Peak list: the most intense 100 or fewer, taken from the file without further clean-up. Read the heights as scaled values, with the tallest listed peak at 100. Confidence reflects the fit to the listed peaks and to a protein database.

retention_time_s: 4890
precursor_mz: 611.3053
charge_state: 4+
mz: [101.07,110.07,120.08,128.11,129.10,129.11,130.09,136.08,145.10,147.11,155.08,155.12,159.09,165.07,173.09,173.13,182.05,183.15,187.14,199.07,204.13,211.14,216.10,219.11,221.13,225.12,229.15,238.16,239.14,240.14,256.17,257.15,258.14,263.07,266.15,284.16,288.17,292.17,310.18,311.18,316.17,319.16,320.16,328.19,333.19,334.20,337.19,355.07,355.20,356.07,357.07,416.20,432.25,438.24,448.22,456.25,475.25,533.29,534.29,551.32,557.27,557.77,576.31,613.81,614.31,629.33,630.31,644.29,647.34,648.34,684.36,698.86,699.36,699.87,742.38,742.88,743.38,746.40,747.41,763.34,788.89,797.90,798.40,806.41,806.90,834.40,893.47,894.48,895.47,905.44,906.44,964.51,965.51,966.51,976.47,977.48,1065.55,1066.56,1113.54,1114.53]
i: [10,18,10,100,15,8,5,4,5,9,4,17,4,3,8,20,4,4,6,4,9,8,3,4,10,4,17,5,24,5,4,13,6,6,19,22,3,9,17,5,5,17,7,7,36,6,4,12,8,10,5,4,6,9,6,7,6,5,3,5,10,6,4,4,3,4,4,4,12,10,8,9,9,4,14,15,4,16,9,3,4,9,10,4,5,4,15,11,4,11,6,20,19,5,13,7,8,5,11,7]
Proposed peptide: (+42.01)-LQATLDM(+15.99)QSGIIHAAEEKDWK
Confidence: very likely, 85%
Formula: C106H168N28O36S
Calculated mass: 2441.1897 Da
Cleavages seen: 16 of 20
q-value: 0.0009
Taxon: Homo sapiens
Neutral mass: 2441.192 Da
Peak labels: 101.07 -> imm. Q | 110.07 -> imm. H | 128.11 -> a1 | 129.10 -> y1-18 | 129.11 -> a1 13C | 130.09 -> y1-17 | 145.10 -> int. AT-28 | 147.11 -> y1 | 155.08 -> int. AT-18 | 159.09 -> imm. W | 173.09 -> int. AT | 216.10 -> y3-17^2+ | 256.17 -> a2 | 258.14 -> int. EK | 263.07 -> int. DM(+15.99) | 266.15 -> b2-18 | 284.16 -> b2 | 316.17 -> y2-17 | 333.19 -> y2 | 334.20 -> y2 13C | 337.19 -> b3-18 | 355.20 -> b3 | 438.24 -> b4-18 | 448.22 -> y3 | 456.25 -> b4 | 551.32 -> b5-18 | 557.27 -> y9^2+ | 557.77 -> y9^2+ 13C | 576.31 -> y4 | 613.81 -> y10^2+ | 614.31 -> y10^2+ 13C | 684.36 -> b6 | 698.86 -> y12^2+ | 699.36 -> y12^2+ 13C | 699.87 -> y12^2+ 13C2 | 742.38 -> y13^2+ | 742.88 -> y13^2+ 13C | 743.38 -> y13^2+ 13C2 | 797.90 -> y14-17^2+ | 798.40 -> y14-17^2+ 13C | 806.41 -> y14^2+ | 806.90 -> y14^2+ 13C | 834.40 -> y6 | 905.44 -> y7 | 906.44 -> y7 13C | 976.47 -> y8 | 977.48 -> y8 13C | 1113.54 -> y9

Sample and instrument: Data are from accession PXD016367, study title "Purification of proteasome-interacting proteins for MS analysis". Biological source: Homo sapiens. Conditions of this sample: strain: HCT116; material: cells; genotype: PSMD6-EGFP-3xFLAG knock-in (homozygous); treatment: formaldehyde cross-linking 0.2%; extract: anti-FLAG pull-down, FLAG peptide elution. Protein digestion was performed with trypsin. Instrument = Q Exactive; fragmentation = HCD.